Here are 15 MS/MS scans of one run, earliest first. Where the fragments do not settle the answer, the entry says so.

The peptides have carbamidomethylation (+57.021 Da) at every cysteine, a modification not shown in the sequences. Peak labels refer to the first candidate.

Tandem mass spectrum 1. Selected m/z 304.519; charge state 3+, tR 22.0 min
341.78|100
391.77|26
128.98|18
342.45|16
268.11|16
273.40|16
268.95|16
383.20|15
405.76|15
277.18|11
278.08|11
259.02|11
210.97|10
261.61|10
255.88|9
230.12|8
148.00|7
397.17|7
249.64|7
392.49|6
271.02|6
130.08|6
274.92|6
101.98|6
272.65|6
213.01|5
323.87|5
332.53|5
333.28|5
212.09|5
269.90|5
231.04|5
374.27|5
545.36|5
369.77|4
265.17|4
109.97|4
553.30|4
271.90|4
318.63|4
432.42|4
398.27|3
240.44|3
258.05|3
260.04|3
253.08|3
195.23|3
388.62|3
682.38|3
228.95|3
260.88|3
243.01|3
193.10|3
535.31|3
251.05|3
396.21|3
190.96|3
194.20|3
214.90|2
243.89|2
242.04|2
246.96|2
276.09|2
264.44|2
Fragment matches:
y1: 148.00
y4: 545.36
y4++: 273.40
y5: 682.38
y5++: 341.78
y6++: 405.76
b2: 230.12
b6++: 383.20
b6+++: 255.88
y2-NH3: 259.02
Interpretation: TKHLRKE
Assignment confidence: confident, 98%
Mods: none
Molecular formula: C39H70N14O11
Organism: Schizosaccharomyces pombe
Observed mass: 910.535 Da
Stretches of unproven order: L4-K6

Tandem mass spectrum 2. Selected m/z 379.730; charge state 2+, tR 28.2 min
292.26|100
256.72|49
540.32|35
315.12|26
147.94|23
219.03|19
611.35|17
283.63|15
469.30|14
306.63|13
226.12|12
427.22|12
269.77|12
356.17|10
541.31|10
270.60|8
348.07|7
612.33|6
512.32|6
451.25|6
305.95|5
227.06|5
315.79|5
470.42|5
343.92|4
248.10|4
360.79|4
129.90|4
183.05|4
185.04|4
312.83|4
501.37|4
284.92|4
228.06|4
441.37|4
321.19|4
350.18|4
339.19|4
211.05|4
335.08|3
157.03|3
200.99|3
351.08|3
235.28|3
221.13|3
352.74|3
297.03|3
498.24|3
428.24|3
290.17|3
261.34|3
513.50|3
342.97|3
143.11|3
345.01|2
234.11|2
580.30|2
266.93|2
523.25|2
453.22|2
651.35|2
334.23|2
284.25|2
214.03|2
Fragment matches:
y1: 147.94
y2: 219.03
y3: 290.17
b3: 356.17
b4: 469.30
b5: 540.32
b6: 611.35
b2-NH3: 211.05
b3-NH3: 339.19
b4-H2O: 451.25
b5-NH3: 523.25
b4 isotope: 470.42
b5 isotope: 541.31
b6 isotope: 612.33
Interpretation: RAKLAAE
Assignment confidence: leaning, 75%
Observed mass: 757.445 Da

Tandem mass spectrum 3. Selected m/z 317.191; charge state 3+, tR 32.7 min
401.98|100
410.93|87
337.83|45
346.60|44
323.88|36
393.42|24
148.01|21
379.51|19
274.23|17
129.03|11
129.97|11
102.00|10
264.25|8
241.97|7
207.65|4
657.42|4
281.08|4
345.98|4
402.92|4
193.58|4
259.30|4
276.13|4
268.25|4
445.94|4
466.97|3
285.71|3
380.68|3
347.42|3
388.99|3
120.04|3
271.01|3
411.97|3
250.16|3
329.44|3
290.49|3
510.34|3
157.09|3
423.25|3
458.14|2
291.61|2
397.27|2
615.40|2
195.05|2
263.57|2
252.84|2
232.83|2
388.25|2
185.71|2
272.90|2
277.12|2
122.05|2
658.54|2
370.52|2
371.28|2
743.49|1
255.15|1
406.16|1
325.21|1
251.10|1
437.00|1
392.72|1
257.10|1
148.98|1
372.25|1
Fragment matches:
y1: 148.01
y2: 276.13
y3: 423.25
b4++: 264.25
b5++: 337.83
b6++: 401.98
a1: 129.03
immonium F: 120.04
Interpretation: RRTIFKE
Assignment confidence: confident, 98%
Mods: none
Molecular formula: C42H72N14O11
Organism: Schizosaccharomyces pombe
Observed mass: 948.551 Da
Stretches of unproven order: R1-I4

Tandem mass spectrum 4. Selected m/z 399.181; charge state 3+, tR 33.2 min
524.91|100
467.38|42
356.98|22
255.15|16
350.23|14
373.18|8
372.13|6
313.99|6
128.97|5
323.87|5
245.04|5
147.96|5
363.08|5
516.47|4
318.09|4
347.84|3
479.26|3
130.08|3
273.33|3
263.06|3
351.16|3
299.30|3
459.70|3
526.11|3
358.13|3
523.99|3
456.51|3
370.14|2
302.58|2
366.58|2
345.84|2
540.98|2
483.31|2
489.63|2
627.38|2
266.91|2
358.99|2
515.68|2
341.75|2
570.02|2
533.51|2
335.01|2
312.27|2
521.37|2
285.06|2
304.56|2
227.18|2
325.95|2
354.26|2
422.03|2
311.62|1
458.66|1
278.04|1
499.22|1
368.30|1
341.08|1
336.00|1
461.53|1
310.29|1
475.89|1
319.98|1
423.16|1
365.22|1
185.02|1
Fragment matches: none made
Interpretation: not identified
Observed mass: 1194.521 Da

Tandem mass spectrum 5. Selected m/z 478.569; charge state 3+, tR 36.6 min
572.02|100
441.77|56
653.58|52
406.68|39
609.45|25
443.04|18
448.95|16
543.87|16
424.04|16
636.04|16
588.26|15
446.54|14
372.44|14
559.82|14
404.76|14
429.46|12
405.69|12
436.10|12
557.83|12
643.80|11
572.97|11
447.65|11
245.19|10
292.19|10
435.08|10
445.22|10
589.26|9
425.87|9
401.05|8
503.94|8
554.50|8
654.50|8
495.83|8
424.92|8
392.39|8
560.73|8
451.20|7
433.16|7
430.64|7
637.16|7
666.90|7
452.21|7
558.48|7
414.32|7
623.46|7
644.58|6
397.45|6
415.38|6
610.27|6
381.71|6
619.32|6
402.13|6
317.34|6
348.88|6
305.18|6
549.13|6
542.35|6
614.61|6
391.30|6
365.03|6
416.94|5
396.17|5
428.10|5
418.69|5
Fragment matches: none made
Interpretation: none found
Observed mass: 1432.685 Da

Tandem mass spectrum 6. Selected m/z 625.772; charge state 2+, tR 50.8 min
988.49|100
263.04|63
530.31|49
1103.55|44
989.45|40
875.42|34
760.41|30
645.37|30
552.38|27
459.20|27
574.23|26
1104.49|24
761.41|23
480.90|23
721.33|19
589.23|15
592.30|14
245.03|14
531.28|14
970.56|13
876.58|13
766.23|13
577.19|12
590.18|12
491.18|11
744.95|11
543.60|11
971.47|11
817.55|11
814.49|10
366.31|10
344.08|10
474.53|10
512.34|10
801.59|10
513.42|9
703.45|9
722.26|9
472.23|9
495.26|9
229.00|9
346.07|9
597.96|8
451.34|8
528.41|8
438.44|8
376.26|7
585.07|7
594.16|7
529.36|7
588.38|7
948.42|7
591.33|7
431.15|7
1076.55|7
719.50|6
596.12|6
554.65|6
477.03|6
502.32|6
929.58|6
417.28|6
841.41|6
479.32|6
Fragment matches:
y2: 263.04
y3: 376.26
y4: 491.18
y6: 721.33
y8: 948.42
y9: 1076.55
b4: 417.28
b5: 530.31
b6: 645.37
b7: 760.41
b8: 875.42
b9: 988.49
b10: 1103.55
b10++: 552.38
y5-H2O: 588.38
b5-H2O: 512.34
b9-H2O: 970.56
a5: 502.32
b5 isotope: 531.28
y6 isotope: 722.26
b8 isotope: 876.58
b9 isotope: 989.45
b10 isotope: 1104.49
Interpretation: SSKNIDDDIDE
Assignment confidence: confident, 99%
Mods: none
Molecular formula: C49H79N13O25
Organism: Schizosaccharomyces pombe
Observed mass: 1249.529 Da
Stretches of unproven order: none

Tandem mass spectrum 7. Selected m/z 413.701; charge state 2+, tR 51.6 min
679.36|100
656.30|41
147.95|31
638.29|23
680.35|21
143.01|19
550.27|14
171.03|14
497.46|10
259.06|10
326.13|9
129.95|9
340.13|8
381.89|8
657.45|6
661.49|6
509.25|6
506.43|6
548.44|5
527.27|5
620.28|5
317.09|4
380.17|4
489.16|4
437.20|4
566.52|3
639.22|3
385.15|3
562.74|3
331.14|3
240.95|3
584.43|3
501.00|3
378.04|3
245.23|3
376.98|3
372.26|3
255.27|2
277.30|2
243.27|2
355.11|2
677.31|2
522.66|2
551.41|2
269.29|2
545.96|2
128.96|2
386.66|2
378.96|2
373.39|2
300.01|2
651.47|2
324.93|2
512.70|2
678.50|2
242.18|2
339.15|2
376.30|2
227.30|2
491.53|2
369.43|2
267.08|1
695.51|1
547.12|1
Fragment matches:
y1: 147.95
y4: 527.27
y5: 656.30
y6++: 385.15
b2: 171.03
b4: 437.20
b5: 550.27
b6: 679.36
b6++: 340.13
y1-H2O: 129.95
y2-H2O: 259.06
y3-H2O: 372.26
y4-H2O: 509.25
y5-H2O: 638.29
a2: 143.01
b5 isotope: 551.41
y5-H2O isotope: 639.22
y5 isotope: 657.45
b6 isotope: 680.35
Interpretation: GLEHLEE
Assignment confidence: fairly confident, 90%
Mods: none
Molecular formula: C35H55N9O14
Organism: Schizosaccharomyces pombe
Observed mass: 825.387 Da
Stretches of unproven order: none

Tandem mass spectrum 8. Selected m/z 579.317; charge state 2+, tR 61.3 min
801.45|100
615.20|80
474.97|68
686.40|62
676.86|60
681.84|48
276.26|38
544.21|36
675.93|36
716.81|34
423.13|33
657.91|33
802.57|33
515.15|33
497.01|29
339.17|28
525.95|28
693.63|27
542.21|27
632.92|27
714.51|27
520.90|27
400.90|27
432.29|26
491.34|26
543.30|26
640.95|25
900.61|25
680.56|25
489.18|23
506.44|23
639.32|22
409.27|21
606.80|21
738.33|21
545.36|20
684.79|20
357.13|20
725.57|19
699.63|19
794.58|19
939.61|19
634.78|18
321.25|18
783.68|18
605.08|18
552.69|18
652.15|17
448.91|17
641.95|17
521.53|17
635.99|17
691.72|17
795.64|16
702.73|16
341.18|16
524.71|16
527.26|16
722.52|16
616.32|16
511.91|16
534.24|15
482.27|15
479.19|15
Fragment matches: none made
Interpretation: none found
Observed mass: 1156.619 Da

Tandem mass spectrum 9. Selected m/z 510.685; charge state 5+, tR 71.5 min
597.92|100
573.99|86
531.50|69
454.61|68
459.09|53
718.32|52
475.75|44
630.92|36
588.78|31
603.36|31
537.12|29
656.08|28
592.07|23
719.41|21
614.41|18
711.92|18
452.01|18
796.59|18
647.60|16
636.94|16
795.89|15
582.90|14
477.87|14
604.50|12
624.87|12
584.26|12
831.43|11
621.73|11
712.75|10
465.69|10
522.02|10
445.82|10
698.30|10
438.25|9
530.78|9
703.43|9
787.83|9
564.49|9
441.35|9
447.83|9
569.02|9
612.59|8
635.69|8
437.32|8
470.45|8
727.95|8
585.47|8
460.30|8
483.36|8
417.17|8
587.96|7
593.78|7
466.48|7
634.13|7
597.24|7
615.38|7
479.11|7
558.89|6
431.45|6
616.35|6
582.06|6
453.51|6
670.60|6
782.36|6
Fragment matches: none made
Interpretation: unassigned
Observed mass: 2548.389 Da

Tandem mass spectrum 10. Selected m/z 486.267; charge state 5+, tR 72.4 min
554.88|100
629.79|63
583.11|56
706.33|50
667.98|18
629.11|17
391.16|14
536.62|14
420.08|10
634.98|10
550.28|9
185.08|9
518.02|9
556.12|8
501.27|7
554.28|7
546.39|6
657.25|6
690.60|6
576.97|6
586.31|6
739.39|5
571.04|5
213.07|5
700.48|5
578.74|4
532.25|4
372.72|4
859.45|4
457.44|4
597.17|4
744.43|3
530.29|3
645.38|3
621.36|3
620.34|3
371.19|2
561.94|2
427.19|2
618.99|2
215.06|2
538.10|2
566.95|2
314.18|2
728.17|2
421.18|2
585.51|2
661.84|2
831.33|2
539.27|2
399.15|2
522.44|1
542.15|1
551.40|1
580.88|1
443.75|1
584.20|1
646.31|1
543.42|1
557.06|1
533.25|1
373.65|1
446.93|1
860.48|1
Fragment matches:
y11++: 629.79
y11+++: 420.08
y17+++: 667.98
b2: 213.07
b4: 427.19
b10+++: 391.16
b6-H2O: 621.36
a2: 185.08
b13++ or y18+++: 706.33
Interpretation: VLVDVLKKCDPSGNRRITLDE
Assignment confidence: fairly confident, 85%
Mods: only the fixed ones
Molecular formula: C103H179N31O34S
Organism: Schizosaccharomyces pombe
Observed mass: 2426.299 Da
Stretches of unproven order: V1-L2, V3-D4, V5-D10, P11-E21

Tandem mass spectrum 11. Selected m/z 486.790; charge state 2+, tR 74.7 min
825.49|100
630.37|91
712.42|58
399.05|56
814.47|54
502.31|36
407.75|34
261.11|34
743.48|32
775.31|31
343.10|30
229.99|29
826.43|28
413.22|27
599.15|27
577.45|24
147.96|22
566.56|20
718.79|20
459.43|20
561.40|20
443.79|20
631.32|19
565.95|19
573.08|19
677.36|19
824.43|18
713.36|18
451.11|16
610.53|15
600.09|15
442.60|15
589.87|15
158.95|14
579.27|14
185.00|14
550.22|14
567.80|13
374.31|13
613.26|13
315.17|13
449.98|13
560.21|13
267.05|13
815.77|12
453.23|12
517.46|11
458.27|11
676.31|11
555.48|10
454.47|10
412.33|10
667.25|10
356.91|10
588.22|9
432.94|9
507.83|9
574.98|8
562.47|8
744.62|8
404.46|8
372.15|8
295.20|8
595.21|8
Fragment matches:
y1: 147.96
y2: 261.11
y3: 374.31
y4: 502.31
y5: 630.37
y6: 743.48
y6++: 372.15
y7: 814.47
y7++: 407.75
b2: 158.95
b3: 229.99
b4: 343.10
b7: 712.42
b8: 825.49
b5-H2O: 453.23
b8-H2O++: 404.46
y5 isotope: 631.32
b7 isotope: 713.36
y6 isotope: 744.62
b8 isotope: 826.43
Interpretation: SAALQKLLE
Assignment confidence: fairly confident, 90%
Mods: none
Molecular formula: C43H77N11O14
Observed mass: 971.565 Da
Stretches of unproven order: S1-A2

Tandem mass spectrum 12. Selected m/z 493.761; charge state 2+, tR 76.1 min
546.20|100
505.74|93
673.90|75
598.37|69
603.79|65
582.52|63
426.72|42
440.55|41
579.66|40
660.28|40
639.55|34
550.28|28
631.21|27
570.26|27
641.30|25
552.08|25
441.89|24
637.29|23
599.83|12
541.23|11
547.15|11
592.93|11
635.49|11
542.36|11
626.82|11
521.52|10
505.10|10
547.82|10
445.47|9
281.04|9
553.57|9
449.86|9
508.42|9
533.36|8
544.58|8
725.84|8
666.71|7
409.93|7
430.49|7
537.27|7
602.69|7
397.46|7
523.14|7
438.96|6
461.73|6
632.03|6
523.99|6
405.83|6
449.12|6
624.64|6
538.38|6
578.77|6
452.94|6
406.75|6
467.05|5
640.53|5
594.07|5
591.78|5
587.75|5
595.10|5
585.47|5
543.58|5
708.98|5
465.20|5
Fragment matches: none made
Interpretation: unidentified
Observed mass: 985.507 Da

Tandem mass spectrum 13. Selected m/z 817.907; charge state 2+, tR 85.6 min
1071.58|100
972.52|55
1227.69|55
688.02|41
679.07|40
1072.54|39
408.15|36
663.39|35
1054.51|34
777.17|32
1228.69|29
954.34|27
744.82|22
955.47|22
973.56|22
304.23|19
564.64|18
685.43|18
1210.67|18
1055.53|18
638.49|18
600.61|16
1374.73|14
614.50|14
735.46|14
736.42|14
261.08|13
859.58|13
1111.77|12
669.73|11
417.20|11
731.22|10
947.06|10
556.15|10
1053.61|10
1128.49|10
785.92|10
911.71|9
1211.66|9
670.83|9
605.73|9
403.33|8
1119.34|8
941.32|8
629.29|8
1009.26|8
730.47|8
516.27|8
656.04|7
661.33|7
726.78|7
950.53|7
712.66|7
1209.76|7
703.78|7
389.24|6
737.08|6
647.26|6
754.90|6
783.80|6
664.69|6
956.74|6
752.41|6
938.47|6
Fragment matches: none made
Interpretation: no reliable match
Observed mass: 1633.799 Da

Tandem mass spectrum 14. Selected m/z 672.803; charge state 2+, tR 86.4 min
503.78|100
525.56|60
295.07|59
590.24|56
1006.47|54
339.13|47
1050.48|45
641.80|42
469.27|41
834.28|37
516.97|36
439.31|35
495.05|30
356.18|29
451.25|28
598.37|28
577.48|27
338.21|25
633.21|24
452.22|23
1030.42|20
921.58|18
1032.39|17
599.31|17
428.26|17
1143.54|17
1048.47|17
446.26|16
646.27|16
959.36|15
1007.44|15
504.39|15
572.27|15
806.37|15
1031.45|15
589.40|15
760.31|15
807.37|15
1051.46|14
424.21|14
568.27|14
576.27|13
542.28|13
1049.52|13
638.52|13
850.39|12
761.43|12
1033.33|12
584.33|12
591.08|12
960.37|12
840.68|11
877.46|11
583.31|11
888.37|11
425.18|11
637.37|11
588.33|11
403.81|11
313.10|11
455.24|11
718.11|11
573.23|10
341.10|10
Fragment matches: none made
Interpretation: no confident match
Observed mass: 1343.591 Da

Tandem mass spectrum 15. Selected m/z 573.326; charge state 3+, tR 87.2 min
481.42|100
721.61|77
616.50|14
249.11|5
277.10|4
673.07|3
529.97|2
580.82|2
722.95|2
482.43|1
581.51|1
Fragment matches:
y12++: 616.50
y13++: 673.07
y14++: 721.61
y14+++: 481.42
b2: 277.10
a2: 249.11
Interpretation: YLPIAGLPRFTKAAAE
Assignment confidence: fairly confident, 90%
Mods: none
Molecular formula: C81H128N20O21
Organism: Schizosaccharomyces pombe
Observed mass: 1716.956 Da
Stretches of unproven order: Y1-L2, A5-E16

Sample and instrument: In terms of species, the sample is from Schizosaccharomyces pombe OY26. Cells lysed in RIPA with protease inhibitors, short in-gel run on 4-12% Bis-Tris gel, reduction/alkylation, in-gel digestion (AspN or GluC, 16 h), C18 StageTip desalting; nanoLC C18 110 min gradient, Orbitrap Elite, top-20 CID in ion trap. Recorded for this sample: strain: oy26; material: whole cell lysate; extract: in-gel digest with GluC. Digestion protease: Glu-C. Data were collected with CID fragmentation on LTQ Orbitrap Elite. Fragments were measured at unit resolution, so match them within 0.5 m/z.